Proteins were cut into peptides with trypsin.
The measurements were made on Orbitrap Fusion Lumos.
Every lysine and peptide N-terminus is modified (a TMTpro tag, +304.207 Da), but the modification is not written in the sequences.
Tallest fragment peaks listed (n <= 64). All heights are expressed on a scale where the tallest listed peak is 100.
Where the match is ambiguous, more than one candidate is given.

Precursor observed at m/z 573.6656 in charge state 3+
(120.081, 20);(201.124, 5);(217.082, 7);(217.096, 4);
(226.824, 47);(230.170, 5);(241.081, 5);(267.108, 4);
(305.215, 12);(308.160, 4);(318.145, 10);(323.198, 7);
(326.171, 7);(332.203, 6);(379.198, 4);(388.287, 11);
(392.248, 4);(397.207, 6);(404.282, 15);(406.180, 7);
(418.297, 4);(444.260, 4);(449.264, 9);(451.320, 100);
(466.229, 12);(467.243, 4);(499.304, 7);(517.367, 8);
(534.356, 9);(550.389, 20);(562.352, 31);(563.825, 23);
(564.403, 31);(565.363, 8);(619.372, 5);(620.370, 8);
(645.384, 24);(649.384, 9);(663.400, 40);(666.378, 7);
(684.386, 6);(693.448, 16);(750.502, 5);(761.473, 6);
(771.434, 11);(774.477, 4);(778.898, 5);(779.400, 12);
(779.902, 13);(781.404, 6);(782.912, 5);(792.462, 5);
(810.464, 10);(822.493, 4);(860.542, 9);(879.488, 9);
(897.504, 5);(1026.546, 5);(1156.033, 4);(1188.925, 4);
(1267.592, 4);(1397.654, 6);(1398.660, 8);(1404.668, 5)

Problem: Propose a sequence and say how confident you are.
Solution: SGITFSQ[Deamidated]ELK (firm, 99%)

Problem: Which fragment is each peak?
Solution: 120.081 [immonium F] | 217.082 [SQ[Deamidated] internal] | 305.215 [whole tag] | 392.248 [b1] | 449.264 [b2] | 451.320 [y1] | 534.356 [a3] | 562.352 [b3] | 564.403 [y2] | 645.384 [b4-H2O] | 663.400 [b4] | 693.448 [y3] | 792.462 [b5-H2O] | 810.464 [b5] | 822.493 [y4] | 879.488 [b6-H2O] | 897.504 [b6] | 1026.546 [b7]

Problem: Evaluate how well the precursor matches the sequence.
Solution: m/z calculated: 573.6655. Resulting error: +0.1 ppm.